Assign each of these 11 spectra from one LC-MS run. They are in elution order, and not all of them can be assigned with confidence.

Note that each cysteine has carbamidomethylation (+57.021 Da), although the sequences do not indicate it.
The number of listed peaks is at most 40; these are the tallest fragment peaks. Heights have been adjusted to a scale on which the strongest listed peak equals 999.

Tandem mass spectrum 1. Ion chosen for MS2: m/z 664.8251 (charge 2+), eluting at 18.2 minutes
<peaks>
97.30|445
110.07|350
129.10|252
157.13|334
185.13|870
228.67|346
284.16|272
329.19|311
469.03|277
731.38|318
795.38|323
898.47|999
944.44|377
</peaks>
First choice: LAAEGDQDLSPGR, highly likely
Backbone bonds with an ion: 3 of 12
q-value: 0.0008
Species: Caulobacter vibrioides
Measured neutral mass: 1327.636 Da
Ion assignments: 329.19 (y3 +PGR) | 944.44 (y9) | 185.13 (b2 +LA) | 157.13 (a2)

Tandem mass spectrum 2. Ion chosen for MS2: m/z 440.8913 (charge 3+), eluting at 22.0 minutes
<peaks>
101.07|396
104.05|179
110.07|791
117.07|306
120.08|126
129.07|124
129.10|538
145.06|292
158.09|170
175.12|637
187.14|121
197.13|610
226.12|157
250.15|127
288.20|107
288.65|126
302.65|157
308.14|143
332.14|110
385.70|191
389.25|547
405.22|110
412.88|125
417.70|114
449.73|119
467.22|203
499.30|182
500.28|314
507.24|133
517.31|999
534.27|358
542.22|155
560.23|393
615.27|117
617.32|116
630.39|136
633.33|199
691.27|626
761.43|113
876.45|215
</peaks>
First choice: SGGDKDMIQTLR, almost certain
Backbone bonds with an ion: 9 of 11
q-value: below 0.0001
Species: Caulobacter vibrioides
Measured neutral mass: 1319.652 Da
Ion assignments: 175.12 (y1 +R) | 288.20 (y2 +L) | 389.25 (y3 +T) | 517.31 (y4 +Q) | 630.39 (y5 +I) | 761.43 (y6 +M) | 876.45 (y7 +D) | 617.32 (y11++) | 145.06 (b2 +SG) | 560.23 (b6) | 691.27 (b7 +M) | 158.09 (y1-NH3) | 499.30 (y4-H2O) | 500.28 (y4-NH3) | 250.15 (y4-H2O++) | 542.22 (b6-H2O) | 117.07 (a2) | 101.07 (immonium Q) | 104.05 (immonium M)

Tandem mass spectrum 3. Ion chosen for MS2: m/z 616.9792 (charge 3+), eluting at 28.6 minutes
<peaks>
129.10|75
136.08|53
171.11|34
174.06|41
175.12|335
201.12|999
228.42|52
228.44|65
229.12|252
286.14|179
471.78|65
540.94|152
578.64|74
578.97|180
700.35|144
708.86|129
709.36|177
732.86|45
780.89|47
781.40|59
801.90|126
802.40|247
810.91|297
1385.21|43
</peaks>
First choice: DLGFTEEDRVENIRR, highly likely
Backbone bonds with an ion: 6 of 14
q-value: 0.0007
Species: Caulobacter vibrioides
Measured neutral mass: 1847.916 Da
Ion assignments: 175.12 (y1 +R) | 471.78 (y7++) | 708.86 (y11++) | 810.91 (y13++ +GF) | 540.94 (y13+++) | 578.64 (y14+++ +L) | 229.12 (b2 +DL) | 286.14 (b3 +G) | 700.35 (y11-NH3++) | 801.90 (y13-H2O++) | 802.40 (y13-NH3++) | 201.12 (a2) | 171.11 (int. LG) | 709.36 (y11++ isotope)

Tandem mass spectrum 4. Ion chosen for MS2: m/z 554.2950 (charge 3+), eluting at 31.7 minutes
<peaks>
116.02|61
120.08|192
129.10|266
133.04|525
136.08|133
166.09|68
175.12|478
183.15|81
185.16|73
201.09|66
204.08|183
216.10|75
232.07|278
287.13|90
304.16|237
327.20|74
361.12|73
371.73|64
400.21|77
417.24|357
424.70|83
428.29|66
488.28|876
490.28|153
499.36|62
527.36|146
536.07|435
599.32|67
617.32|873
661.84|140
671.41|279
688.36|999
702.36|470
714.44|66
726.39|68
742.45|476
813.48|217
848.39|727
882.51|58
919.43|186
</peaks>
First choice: KVSLVSGAACAEALER, almost certain
Backbone bonds with an ion: 11 of 15
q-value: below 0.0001
Species: Caulobacter vibrioides
Measured neutral mass: 1659.863 Da
Ion assignments: 175.12 (y1 +R) | 304.16 (y2 +E) | 417.24 (y3 +L) | 488.28 (y4 +A) | 617.32 (y5 +E) | 688.36 (y6 +A) | 848.39 (y7 +C) | 424.70 (y7++) | 919.43 (y8 +A) | 428.29 (b4) | 527.36 (b5 +V) | 671.41 (b7 +SG) | 742.45 (b8 +A) | 371.73 (b8++) | 813.48 (b9 +A) | 287.13 (y2-NH3) | 599.32 (y5-H2O) | 327.20 (b7-H2O++) | 499.36 (a5) | 201.09 (int. AE) | 204.08 (int. AC-CO) | 216.10 (int. SGA) | 232.07 (int. AC) | 361.12 (int. CAE) | 133.04 (immonium C(cam))

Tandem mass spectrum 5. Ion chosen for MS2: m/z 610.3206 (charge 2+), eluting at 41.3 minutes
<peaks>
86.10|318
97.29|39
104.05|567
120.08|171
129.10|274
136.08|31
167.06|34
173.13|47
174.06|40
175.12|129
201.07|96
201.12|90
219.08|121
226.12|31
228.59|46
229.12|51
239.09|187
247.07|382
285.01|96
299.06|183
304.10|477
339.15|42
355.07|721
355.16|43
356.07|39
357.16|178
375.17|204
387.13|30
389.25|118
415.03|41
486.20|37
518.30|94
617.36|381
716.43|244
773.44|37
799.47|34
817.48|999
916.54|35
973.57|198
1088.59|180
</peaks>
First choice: MDGVTVVETLR, almost certain
Backbone bonds with an ion: 9 of 10
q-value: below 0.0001
Species: Caulobacter vibrioides
Measured neutral mass: 1218.627 Da
Ion assignments: 175.12 (y1 +R) | 389.25 (y3 +TL) | 518.30 (y4 +E) | 617.36 (y5 +V) | 716.43 (y6 +V) | 817.48 (y7 +T) | 916.54 (y8 +V) | 973.57 (y9 +G) | 1088.59 (y10 +D) | 247.07 (b2 +MD) | 304.10 (b3 +G) | 799.47 (y7-H2O) | 486.20 (b5-H2O) | 219.08 (a2) | 173.13 (int. VT-CO) | 201.12 (int. VT) | 229.12 (int. VE) | 86.10 (immonium L/I) | 104.05 (immonium M)

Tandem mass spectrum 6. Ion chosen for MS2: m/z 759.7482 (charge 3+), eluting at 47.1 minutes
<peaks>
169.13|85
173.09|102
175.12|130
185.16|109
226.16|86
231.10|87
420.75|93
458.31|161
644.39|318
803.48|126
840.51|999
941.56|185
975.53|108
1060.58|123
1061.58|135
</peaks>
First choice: PKHLEVVTSDTETPVWVALR, highly likely
Backbone bonds with an ion: 7 of 19
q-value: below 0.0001
Species: Caulobacter vibrioides
Measured neutral mass: 2276.223 Da
Ion assignments: 175.12 (y1 +R) | 458.31 (y4 +VAL) | 644.39 (y5 +W) | 840.51 (y7 +PV) | 420.75 (y7++) | 941.56 (y8 +T) | 226.16 (b2 +PK) | 803.48 (b7) | 231.10 (int. TE)

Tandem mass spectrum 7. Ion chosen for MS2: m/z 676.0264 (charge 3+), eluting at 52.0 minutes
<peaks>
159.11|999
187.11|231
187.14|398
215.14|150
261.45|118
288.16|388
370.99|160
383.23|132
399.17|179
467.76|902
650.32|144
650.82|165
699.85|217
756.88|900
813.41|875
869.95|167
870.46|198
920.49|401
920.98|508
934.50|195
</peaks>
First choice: SVTLLNVSYDPTRELYR, highly likely
Backbone bonds with an ion: 7 of 16
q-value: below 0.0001
Species: Caulobacter vibrioides
Measured neutral mass: 2025.057 Da
Ion assignments: 934.50 (y7) | 467.76 (y7++) | 650.32 (y10++ +SYD) | 699.85 (y11++ +V) | 756.88 (y12++ +N) | 813.41 (y13++ +L) | 869.95 (y14++ +L) | 920.49 (y15++ +T) | 187.11 (b2 +SV) | 288.16 (b3 +T) | 383.23 (b4-H2O) | 159.11 (a2) | 187.14 (int. TL-CO) | 215.14 (int. TL) | 650.82 (y10++ isotope) | 920.98 (y15++ isotope)

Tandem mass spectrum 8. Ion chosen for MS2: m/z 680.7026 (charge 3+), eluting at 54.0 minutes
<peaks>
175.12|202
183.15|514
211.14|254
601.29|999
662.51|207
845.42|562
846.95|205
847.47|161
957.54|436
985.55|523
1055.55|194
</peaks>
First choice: LAYPIRDGVPIMLPEEAR, highly likely
Backbone bonds with an ion: 5 of 17
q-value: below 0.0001
Species: Caulobacter vibrioides
Measured neutral mass: 2039.086 Da
Ion assignments: 175.12 (y1 +R) | 601.29 (y5) | 845.42 (y7 +ML) | 1055.55 (y9 +PI) | 846.95 (y15++) | 985.55 (b9) | 183.15 (int. PI-CO) | 211.14 (int. PI)

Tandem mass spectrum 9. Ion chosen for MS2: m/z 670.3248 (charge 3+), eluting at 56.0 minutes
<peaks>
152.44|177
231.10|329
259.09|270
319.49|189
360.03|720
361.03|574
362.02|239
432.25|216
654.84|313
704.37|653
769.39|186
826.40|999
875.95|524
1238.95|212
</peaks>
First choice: EEVDEVIREYWETGVR, highly likely
Backbone bonds with an ion: 5 of 15
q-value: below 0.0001
Species: Caulobacter vibrioides
Measured neutral mass: 2007.953 Da
Ion assignments: 432.25 (y4) | 654.84 (y10++) | 704.37 (y11++ +V) | 826.40 (y13++ +DE) | 875.95 (y14++ +V) | 259.09 (b2 +EE) | 231.10 (a2)

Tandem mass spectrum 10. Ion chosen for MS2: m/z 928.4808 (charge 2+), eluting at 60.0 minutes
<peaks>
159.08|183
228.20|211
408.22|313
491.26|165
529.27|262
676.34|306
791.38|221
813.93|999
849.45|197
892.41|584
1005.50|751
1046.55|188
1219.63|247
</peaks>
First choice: SAAPGGPVTLITDFPDAAR, highly likely
Backbone bonds with an ion: 8 of 18
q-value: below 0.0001
Species: Caulobacter vibrioides
Measured neutral mass: 1854.947 Da
Ion assignments: 529.27 (y5) | 676.34 (y6 +F) | 791.38 (y7 +D) | 892.41 (y8 +T) | 1005.50 (y9 +I) | 1219.63 (y11 +TL) | 813.93 (y16++) | 849.45 (y17++ +A) | 159.08 (b2 +SA) | 408.22 (int. PGGPV)

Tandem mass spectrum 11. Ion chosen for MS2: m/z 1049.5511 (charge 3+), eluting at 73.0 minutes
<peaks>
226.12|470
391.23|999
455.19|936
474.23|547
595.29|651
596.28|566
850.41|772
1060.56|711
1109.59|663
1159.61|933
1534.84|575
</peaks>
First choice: ADHAVTPSAPLVPQNDPTLLFVNAGMVPFK, about even
Measured neutral mass: 3145.631 Da
Ion assignments: 391.23 (y3 +PFK) | 1109.59 (y10) | 595.29 (b6) | 850.41 (b9 +PSA) | 474.23 (b10++ +P) | 1060.56 (b11 +L) | 1159.61 (b12 +V) | 226.12 (int. PQ) | 455.19 (int. PQND)

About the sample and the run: This sample is of Caulobacter vibrioides origin. The sample: strain: NA1000 derivative; material: cells; extract: anti-FLAG co-immunoprecipitation after formaldehyde crosslinking. Proteins were subjected to digestion with trypsin. Note that the data were acquired on Q Exactive Plus with HCD fragmentation.